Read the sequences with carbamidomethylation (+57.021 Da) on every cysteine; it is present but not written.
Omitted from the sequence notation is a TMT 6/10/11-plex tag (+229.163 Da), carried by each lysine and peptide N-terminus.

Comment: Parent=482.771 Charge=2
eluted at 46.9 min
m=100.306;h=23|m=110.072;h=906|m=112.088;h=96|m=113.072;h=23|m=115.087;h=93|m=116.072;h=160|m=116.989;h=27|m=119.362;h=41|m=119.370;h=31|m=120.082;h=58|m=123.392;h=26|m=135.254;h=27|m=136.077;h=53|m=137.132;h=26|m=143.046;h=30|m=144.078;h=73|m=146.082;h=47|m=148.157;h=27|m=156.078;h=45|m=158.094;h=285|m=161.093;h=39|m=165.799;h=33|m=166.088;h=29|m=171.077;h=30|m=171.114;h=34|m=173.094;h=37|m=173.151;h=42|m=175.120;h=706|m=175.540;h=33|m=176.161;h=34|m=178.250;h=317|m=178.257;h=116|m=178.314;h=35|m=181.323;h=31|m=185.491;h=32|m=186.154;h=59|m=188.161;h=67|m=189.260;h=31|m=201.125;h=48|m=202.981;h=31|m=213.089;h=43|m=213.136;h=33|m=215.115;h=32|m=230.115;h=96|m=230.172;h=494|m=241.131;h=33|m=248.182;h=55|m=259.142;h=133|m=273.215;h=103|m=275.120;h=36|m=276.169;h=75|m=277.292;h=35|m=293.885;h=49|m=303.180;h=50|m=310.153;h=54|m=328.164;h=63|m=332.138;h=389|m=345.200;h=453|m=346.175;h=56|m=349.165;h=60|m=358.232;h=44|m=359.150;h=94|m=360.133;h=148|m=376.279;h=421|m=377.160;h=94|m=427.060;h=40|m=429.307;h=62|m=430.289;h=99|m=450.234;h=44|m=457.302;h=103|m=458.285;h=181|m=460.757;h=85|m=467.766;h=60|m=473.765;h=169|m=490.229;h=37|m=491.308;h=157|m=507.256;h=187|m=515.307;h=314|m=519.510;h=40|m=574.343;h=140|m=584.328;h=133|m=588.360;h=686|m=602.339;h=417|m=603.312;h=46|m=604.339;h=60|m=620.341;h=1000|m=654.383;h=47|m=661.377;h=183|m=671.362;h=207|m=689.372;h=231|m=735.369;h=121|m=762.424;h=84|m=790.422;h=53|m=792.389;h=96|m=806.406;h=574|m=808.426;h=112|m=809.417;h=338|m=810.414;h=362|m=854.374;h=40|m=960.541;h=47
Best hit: DLGSSTR (prob. 99%)
Modified residues: only the fixed ones | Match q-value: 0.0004 | Protein's organism: Desulfitobacterium hafniense | Neutral mass: 963.527 Da | Order not shown by the fragments: none
Ion assignments: 112.088 = immonium R-NH3; 158.094 = y1-NH3; 175.120 = y1; 230.172 = tag ion; 259.142 = y2-NH3; 276.169 = y2; 345.200 = b1; 346.175 = y3-NH3; 430.289 = a2; 450.234 = y4; 458.285 = b2; 473.765 = p-H2O++; 490.229 = y5-NH3; 507.256 = y5; 515.307 = b3; 574.343 = a4; 584.328 = b4-H2O; 602.339 = b4; 603.312 = y6-NH3; 620.341 = y6; 661.377 = a5; 671.362 = b5-H2O; 689.372 = b5; 762.424 = a6; 790.422 = b6

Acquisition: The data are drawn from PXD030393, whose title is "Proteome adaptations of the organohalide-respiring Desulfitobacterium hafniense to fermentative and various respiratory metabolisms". The analysed material came from Desulfitobacterium hafniense DCB-2. Sample details: strain: DCB-2; material: cells; extract: OFF-Gel peptide fraction; fraction: 04. The proteins were cleaved with trypsin. Precursors were fragmented using HCD; instrument: Orbitrap Fusion Lumos.